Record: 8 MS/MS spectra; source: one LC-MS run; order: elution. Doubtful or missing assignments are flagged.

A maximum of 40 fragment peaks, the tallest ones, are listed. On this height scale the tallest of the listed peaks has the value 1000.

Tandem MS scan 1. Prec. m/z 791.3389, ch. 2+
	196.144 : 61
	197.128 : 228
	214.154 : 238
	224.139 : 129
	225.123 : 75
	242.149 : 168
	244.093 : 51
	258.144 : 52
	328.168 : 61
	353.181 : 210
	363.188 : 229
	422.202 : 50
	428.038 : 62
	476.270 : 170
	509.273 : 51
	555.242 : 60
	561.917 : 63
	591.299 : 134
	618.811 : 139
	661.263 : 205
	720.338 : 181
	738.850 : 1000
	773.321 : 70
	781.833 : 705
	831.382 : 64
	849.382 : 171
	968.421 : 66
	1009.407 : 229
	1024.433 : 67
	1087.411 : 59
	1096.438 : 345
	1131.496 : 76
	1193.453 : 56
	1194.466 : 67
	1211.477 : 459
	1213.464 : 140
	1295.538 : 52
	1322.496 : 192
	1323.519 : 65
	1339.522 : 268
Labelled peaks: 363.19 is y(3) +SEK, 476.27 is y(4) +L, 591.30 is y(5) +D, 720.34 is y(6) +E, 849.38 is y(7) +E, 1009.41 is y(8) +C[Carbamidomethyl], 1096.44 is y(9) +S, 1211.48 is y(10) +D, 1339.52 is y(11) +Q, 242.15 is b(2) +QL, 258.14 is y(2)-H2O, 831.38 is y(7)-H2O, 1193.45 is y(10)-H2O, 1322.50 is y(11)-NH3, 661.26 is y(11)-H2O^2+, 224.14 is b(2)-H2O, 225.12 is b(2)-NH3, 353.18 is b(3)-NH3, 555.24 is b(5)-NH3, 1087.41 is b(9)-H2O, 214.15 is a(2), 781.83 is precursor-H2O^2+, 244.09 is int QD, 1194.47 is y(10)-H2O isotope
Proposed sequence: QLQDSC[Carbamidomethyl]EEDLSEK as its M+1 isotope
Estimated confidence: good
Alternatives: none close

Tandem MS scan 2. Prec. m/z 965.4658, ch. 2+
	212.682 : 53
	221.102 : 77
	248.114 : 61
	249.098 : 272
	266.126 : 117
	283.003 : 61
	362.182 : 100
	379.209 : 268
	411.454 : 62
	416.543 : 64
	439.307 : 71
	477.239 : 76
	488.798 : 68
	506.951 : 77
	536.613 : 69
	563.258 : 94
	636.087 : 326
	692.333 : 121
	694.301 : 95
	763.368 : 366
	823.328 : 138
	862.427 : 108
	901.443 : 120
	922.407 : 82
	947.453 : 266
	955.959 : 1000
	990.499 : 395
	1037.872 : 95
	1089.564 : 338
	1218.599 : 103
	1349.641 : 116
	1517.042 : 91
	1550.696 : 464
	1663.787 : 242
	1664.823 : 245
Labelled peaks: 477.24 is y(4), 692.33 is y(6) +SQ, 763.37 is y(7) +A, 862.43 is y(8) +V, 990.50 is y(9) +Q, 1089.56 is y(10) +V, 1218.60 is y(11) +E, 1349.64 is y(12) +M, 1550.70 is y(14) +SN, 1663.79 is y(15) +L, 266.13 is b(2) +QH, 379.21 is b(3) +L, 248.11 is b(2)-H2O, 249.10 is b(2)-NH3, 362.18 is b(3)-NH3, 563.26 is b(5)-NH3, 694.30 is b(6)-NH3, 823.33 is b(7)-NH3, 922.41 is b(8)-NH3, 955.96 is precursor-H2O^2+
Proposed sequence: QHLSNMEVQVASQSSQR as its M+1 isotope
Estimated confidence: good
Alternatives: none close

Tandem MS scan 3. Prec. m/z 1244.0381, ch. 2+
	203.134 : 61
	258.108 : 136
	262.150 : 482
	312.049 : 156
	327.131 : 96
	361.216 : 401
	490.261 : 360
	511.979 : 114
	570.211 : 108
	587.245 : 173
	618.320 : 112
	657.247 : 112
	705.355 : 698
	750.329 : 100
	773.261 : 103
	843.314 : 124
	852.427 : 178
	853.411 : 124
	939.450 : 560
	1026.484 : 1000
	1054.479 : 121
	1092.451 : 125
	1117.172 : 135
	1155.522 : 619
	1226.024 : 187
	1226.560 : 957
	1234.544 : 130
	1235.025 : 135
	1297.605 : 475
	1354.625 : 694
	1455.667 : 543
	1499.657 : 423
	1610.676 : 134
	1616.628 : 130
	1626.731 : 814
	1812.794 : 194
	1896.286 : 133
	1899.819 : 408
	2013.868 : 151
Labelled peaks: 262.15 is y(2) +SR, 361.22 is y(3) +V, 490.26 is y(4) +E, 618.32 is y(5) +Q, 705.36 is y(6) +S, 852.43 is y(7) +F, 939.45 is y(8) +S, 1026.48 is y(9) +S, 1155.52 is y(10) +E, 1226.56 is y(11) +A, 1297.61 is y(12) +A, 1354.63 is y(13) +G, 1455.67 is y(14) +T, 1626.73 is y(16) +GN, 1812.79 is y(18) +GE, 1899.82 is y(19) +S, 2013.87 is y(20) +N, 258.11 is b(3) +AAD, 587.25 is b(6) +SQN, 327.13 is b(4)-H2O, 570.21 is b(6)-NH3, 657.25 is b(7)-NH3, 843.31 is b(9)-NH3, 1616.63 is b(18)-H2O, 1235.03 is precursor-NH3^2+
Proposed sequence: AADSQNSGEGNTGAAESSFSQEVSR as its M+1 isotope
Estimated confidence: good
Alternatives: none close

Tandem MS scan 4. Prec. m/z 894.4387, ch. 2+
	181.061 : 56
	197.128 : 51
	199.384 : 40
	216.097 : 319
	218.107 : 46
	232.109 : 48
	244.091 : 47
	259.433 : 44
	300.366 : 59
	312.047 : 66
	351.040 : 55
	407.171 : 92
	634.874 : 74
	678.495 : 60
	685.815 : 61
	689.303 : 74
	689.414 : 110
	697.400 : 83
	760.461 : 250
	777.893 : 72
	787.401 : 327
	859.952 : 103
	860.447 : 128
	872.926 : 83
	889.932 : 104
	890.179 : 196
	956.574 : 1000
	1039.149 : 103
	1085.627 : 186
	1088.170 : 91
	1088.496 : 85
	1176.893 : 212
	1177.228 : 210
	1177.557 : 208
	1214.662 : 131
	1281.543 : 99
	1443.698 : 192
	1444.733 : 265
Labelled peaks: 689.41 is y(6), 760.46 is y(7) +A, 956.57 is y(9) +PV, 1085.63 is y(10) +E, 1214.66 is y(11) +E, 1444.73 is y(13) +N[Deamidated]D, 216.10 is b(2) +SQ, 777.89 is y(14)-H2O^2+, 197.13 is int PV, 244.09 is int QN[Deamidated]
Proposed sequence: SQQN[Deamidated]DEEPVATSQLLK
Estimated confidence: fair
Alternatives: SQQ[Deamidated]NDEEPVATSQLLK - speculative; SQQNDEEPVATSQLLK as its M+1 isotope - speculative

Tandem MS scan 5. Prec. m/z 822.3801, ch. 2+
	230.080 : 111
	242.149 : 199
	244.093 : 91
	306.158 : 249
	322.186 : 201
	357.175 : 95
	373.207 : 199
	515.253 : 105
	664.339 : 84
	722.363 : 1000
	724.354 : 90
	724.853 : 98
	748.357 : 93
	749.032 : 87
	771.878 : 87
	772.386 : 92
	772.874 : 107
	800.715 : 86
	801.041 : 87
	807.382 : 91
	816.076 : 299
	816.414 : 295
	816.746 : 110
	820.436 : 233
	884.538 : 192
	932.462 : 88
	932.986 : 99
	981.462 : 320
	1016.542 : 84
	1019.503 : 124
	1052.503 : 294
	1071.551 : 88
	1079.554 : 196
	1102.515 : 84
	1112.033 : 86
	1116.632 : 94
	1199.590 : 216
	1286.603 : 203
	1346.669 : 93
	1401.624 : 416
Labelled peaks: 322.19 is y(2) +FR, 664.34 is y(5) +NLD, 981.46 is y(8) +SET, 1052.50 is y(9) +A, 1286.60 is y(11) +SF, 1401.62 is y(12) +D, 242.15 is b(2) +LQ, 357.18 is b(3) +D, 748.36 is y(6)-NH3
Proposed sequence: LQDSFASETNLDFR as its M+1 isotope
Estimated confidence: good
Alternatives: none close

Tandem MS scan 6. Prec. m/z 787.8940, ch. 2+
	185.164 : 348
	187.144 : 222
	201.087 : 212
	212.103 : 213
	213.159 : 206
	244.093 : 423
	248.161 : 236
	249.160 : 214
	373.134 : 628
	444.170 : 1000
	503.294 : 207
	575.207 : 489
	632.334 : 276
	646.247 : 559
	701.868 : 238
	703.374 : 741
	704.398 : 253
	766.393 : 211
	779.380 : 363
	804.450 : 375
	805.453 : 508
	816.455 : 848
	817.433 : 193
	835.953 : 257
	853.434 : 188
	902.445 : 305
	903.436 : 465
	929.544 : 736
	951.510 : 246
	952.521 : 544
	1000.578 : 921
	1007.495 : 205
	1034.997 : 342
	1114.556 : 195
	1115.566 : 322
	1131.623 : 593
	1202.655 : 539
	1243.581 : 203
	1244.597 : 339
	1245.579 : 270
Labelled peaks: 503.29 is y(4), 632.33 is y(5) +E, 703.37 is y(6) +A, 816.46 is y(7) +L, 929.54 is y(8) +L, 1000.58 is y(9) +A, 1131.62 is y(10) +M, 1202.66 is y(11) +A, 701.87 is y(13)^2+ +AE, 244.09 is b(2) +[Carbamyl]-EA, 373.13 is b(3) +E, 444.17 is b(4) +A, 575.21 is b(5) +M, 646.25 is b(6) +A, 779.38 is precursor-NH3^2+, 201.09 is int AE
Proposed sequence: [Carbamyl]-EAEAMALLAEAERK
Estimated confidence: firm
Alternatives: none close

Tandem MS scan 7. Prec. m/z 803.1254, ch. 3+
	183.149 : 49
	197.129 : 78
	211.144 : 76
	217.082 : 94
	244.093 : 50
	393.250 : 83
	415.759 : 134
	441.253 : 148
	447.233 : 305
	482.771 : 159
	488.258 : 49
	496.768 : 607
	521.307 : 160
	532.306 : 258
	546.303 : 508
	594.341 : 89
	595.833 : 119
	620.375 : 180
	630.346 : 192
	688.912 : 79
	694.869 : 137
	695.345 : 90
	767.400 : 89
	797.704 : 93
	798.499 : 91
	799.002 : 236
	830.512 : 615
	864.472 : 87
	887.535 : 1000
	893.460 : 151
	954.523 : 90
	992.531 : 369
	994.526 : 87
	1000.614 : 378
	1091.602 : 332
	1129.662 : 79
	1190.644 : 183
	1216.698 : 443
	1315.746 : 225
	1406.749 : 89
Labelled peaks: 393.25 is y(3) +FVK, 521.31 is y(4) +Q, 620.38 is y(5) +V, 830.51 is y(7) +PI, 415.76 is y(7)^2+, 887.54 is y(8) +G, 1000.61 is y(9) +L, 1129.66 is y(10) +E, 1216.70 is y(11) +S, 1315.75 is y(12) +V, 197.13 is b(2) +VP, 594.34 is b(5) +FIH, 864.47 is b(8) +VGN, 992.53 is b(9) +Q, 496.77 is b(9)^2+, 1091.60 is b(10) +V, 546.30 is b(10)^2+, 595.83 is b(11)^2+ +V, 1406.75 is b(13) +SE, 488.26 is b(9)-NH3^2+, 630.35 is b(12)-H2O^2+, 694.87 is b(13)-H2O^2+, 183.15 is int PI-CO, 211.14 is int PI, 217.08 is int SE
Proposed sequence: VPFIHVGNQVVSELGPIVQFVK as its M+1 isotope
Estimated confidence: good
Alternatives: none close

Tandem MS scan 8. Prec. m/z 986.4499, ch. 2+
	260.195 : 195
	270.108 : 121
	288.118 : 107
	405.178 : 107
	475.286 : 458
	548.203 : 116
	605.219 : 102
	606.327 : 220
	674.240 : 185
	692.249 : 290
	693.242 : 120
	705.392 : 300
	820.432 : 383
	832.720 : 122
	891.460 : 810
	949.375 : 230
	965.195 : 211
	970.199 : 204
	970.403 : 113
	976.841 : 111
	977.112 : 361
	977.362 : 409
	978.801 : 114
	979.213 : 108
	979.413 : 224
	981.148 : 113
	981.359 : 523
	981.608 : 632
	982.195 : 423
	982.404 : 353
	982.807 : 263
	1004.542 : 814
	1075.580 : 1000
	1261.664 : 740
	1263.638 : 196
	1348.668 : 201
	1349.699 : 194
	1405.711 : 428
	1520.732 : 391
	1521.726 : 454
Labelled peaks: 260.20 is y(2) +LK, 475.29 is y(4) +SQ, 606.33 is y(5) +M, 705.39 is y(6) +V, 820.43 is y(7) +D, 891.46 is y(8) +A, 1004.54 is y(9) +L, 1075.58 is y(10) +A, 1261.66 is y(11) +W, 1348.67 is y(12) +S, 1405.71 is y(13) +G, 1520.73 is y(14) +D, 288.12 is b(3) +EGT, 270.11 is b(3)-H2O, 548.20 is b(5)-H2O, 605.22 is b(6)-H2O, 692.25 is b(7)-H2O, 949.38 is b(9)-H2O, 1521.73 is y(14) isotope
Proposed sequence: EGTYDGSWALADVMSQLK as its M+1 isotope
Estimated confidence: good
Alternatives: none close

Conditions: Source organism: Homo sapiens. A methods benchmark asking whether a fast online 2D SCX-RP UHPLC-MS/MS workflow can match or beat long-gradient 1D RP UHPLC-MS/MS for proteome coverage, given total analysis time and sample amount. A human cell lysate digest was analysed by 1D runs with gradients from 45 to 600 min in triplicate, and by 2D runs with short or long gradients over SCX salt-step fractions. Recorded for this sample: material: cell lysate tryptic digest; method: 1D RP UHPLC-MS/MS, 480 min gradient. Enzymatic digestion was performed using trypsin. Fragmentation by HCD.